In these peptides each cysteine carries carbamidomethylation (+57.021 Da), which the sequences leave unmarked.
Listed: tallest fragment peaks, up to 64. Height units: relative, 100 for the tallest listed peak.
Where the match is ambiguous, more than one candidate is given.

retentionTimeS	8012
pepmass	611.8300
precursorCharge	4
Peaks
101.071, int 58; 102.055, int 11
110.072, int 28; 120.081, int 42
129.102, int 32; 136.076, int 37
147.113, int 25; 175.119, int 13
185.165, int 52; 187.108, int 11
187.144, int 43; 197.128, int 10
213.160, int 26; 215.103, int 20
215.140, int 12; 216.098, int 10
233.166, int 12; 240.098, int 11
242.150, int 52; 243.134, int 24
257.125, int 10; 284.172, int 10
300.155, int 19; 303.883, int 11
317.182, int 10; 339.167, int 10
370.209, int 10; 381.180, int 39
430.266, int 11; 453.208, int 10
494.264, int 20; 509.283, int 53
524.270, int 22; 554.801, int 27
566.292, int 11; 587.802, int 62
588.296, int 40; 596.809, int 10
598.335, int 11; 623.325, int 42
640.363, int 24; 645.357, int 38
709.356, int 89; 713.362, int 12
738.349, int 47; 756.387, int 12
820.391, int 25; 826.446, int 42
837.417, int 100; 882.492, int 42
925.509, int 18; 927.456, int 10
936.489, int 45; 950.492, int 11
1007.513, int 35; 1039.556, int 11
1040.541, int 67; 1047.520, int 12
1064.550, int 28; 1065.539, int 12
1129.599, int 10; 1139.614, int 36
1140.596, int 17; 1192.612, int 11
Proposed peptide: IFIHSLDVN[Deamidated]VIQQVVDNPQHK
ID confidence: 0.99
Mods: deamidation on N9 | Chemical formula: C110H174N30O33 | Monoisotopic mass: 2443.2860 Da | Precursor mass error: +2.0 ppm | Explained intensity: 63% | Organism: Homo sapiens | Measured neutral mass: 2443.291 Da
Peak assignments: 147.11 is y1+; 284.17 is y2+; 509.28 is y4+; 623.33 is y5+; 738.35 is y6+; 837.42 is y7+; 936.49 is y8+; 1064.55 is y9+; 1192.61 is y10+; 596.81 is y10++; 598.34 is b5+; 826.45 is b7+; 925.51 is b8+; 1040.54 is b9+; 1139.61 is b10+; 129.10 is y1-H2O+; 820.39 is y7-NH3+; 1047.52 is y9-NH3+; 524.27 is y9-NH3++; 587.80 is y10-H2O++; 588.30 is y10-NH3++; 1140.60 is b20-H2O++; 233.17 is a2+; 185.17 is internal-VI-CO; 187.11 is internal-DV-CO; 213.16 is internal-VI; 215.10 is internal-DV; 242.15 is internal-IQ; 257.13 is internal-QQ; 370.21 is internal-IQQ; 453.21 is internal-HSLD; 101.07 is immonium Q; 110.07 is immonium H; 120.08 is immonium F

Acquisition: Species: Homo sapiens. Sample details: material: stimulated saliva; extract: LysC and trypsin digest; method: nano-LC C18 reversed phase, Q Exactive HF, top12 DDA HCD. Protease for the digest: trypsin. Fragmentation | HCD.